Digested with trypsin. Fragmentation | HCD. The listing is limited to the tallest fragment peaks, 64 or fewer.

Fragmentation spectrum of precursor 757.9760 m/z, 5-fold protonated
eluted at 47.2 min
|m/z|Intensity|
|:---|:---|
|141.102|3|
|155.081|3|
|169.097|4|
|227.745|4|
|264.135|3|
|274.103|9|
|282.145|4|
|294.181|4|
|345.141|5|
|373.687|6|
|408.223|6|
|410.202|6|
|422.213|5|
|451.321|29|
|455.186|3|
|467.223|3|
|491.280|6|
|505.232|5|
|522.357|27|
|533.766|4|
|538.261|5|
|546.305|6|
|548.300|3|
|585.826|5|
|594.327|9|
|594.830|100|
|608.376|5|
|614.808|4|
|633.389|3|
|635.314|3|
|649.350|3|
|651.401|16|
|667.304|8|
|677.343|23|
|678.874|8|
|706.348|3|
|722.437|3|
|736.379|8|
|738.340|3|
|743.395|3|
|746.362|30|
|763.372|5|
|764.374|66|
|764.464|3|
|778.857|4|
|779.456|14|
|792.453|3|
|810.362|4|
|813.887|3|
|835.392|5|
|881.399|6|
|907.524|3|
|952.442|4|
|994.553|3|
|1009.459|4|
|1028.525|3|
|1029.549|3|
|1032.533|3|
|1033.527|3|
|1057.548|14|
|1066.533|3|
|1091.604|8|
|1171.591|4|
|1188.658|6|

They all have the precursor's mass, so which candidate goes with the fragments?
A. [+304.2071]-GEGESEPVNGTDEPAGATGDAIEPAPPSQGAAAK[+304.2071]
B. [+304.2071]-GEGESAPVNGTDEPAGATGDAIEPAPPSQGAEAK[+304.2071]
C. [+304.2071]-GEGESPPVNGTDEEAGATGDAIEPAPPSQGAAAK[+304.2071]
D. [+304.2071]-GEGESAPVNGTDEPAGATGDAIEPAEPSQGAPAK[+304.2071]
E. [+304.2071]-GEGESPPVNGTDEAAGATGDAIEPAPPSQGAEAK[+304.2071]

E
How many b and y ions does each candidate match? 6 for A, 17 for B, 8 for C, 10 for D and 19 for E.

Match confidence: very high, 99%
Fragment assignments: 451.321 y1, 522.357 y2, 651.401 y3, 722.437 y4, 779.456 y5, 907.524 y6, 994.553 y7, 1091.604 y8, 546.305 y8²⁺, 1188.658 y9, 594.830 y9²⁺, 678.874 y11²⁺, 743.395 y12²⁺, 491.280 b2, 548.300 b3, 677.343 b4, 764.374 b5, 1057.548 b8, 1171.591 b9, 633.389 y3-H2O, 585.826 y9-H2O²⁺, 746.362 b5-H2O, 649.350 a4, 736.379 a5, 1029.549 a8, 141.102 int. PA-CO, 169.097 int. PA, 264.135 int. SPP-H2O, 274.103 int. GES, 282.145 int. SPP, 294.181 int. PPV, 345.141 int. ATGD, 408.223 int. PPVN, 410.202 int. PPSQ, 467.223 int. PPSQG, 538.261 int. PPSQGA